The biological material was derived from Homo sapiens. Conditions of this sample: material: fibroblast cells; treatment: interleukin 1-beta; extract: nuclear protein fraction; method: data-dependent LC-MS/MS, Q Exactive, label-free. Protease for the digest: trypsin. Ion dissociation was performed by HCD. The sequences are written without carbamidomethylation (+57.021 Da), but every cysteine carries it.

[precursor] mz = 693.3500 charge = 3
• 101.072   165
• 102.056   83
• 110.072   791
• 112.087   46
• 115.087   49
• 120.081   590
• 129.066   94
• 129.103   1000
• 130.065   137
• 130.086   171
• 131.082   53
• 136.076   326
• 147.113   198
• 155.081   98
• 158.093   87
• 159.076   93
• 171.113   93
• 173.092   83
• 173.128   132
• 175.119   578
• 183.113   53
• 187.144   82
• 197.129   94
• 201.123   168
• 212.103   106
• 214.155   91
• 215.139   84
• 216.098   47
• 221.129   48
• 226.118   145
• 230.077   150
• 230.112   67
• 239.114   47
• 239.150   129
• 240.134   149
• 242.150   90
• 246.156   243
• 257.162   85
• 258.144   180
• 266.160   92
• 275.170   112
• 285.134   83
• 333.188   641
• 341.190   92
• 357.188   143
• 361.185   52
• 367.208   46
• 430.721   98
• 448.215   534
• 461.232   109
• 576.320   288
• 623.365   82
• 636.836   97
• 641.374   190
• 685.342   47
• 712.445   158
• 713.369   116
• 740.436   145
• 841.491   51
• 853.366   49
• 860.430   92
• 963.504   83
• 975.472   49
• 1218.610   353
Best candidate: VRGAVASVTFDDFHKN(deam)SAR
Confidence: 99%
Lower-ranked matches: none
Modifications: deamidation on N16
Mass error: -2.9 ppm
Explained intensity: 62%
Bond coverage: 10 of 18
Organism: Homo sapiens
Fragment ions: 101.07 internal-GA-CO | 110.07 imm H | 112.09 imm R-NH3 | 120.08 b2-NH3^2 | 129.07 internal-GA | 131.08 internal-AS-CO | 158.09 y1-NH3 | 159.08 internal-AS | 171.11 internal-AV | 173.13 internal-VT-CO | 175.12 y1 | 183.11 internal-VT-H2O | 201.12 internal-VT | 216.10 y4-NH3^2 | 239.15 b2-NH3 | 240.13 internal-VAS-H2O | 242.15 internal-AVA | 246.16 y2 | 258.14 internal-VAS | 266.16 internal-HK | 285.13 internal-FH | 333.19 y3 | 357.19 y6^2 | 367.21 b4-NH3 | 430.72 y7^2 | 448.22 y4 | 623.37 b7-H2O | 641.37 b7 | 712.45 a8 | 713.37 y6 | 740.44 b8 | 841.49 b9 | 860.43 y7 | 975.47 y8 | 1218.61 b12